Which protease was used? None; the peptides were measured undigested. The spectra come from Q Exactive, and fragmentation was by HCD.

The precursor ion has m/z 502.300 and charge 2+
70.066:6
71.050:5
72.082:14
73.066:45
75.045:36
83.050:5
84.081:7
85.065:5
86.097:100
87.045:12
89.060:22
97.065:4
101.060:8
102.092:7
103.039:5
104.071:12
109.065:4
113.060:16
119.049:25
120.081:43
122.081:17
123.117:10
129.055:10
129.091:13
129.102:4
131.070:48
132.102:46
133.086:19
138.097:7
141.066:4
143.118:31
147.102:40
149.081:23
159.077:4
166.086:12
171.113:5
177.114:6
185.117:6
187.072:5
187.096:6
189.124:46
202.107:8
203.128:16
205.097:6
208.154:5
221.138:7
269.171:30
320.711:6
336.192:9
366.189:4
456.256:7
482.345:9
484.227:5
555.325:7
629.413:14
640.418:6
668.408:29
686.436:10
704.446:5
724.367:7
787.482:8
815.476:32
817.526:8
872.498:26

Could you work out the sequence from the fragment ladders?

Neutral precursor mass: 1002.585 Da, from m/z 502.300 at charge 2+.

Starting from water plus a proton (19.018), the y series reads from the C-terminus:
y1 132.102: +113.084 = L/I
y2 189.124: +57.022 = G
y3 336.192: +147.068 = F
y? 704.446: +368.254 = residues not identified by this step
y? 817.526: +113.080 = L/I
From the last y ion to the intact peptide (MH+): 186.07 = a gap, perhaps W, or A + D, or E + G

Beginning at a proton (1.007), read the b ions from the N-terminus:
b? 187.072: +186.065 = a gap, perhaps W, or A + D, or E + G
b? 456.256: +269.184 = a gap, perhaps L/I + R
b? 555.325: +99.069 = V
b? 668.408: +113.083 = L/I
b? 815.476: +147.068 = F
b? 872.498: +57.022 = G
Delta mass, final b ion to full peptide (MH+ minus water): 113.08 = L/I

The complement of y 704.446 lies 156.10 from b 456.256: R

What the steps support is (186.065 Da)LRVLFGL; they leave the rest open. Any L could be I.

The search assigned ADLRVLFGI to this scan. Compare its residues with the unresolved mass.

- AD: calculated 186.064, observed 186.065
Whole peptide: calculated 1002.586 Da, measured 1002.585.

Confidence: 0.99
What each peak is:
immonium L/I	86.097
y2+	189.124
y1+	132.102
immonium F	120.081
b7+	815.476
b6+	668.408
b8+	872.498
immonium V	72.082
y3+	336.192
int LRVL	482.345
a7+	787.482
y7+	817.526
b5+	555.325
b4+	456.256
a6+	640.418
y2-H2O+	171.113
b2+	187.072
y6+	704.446
a2+	159.077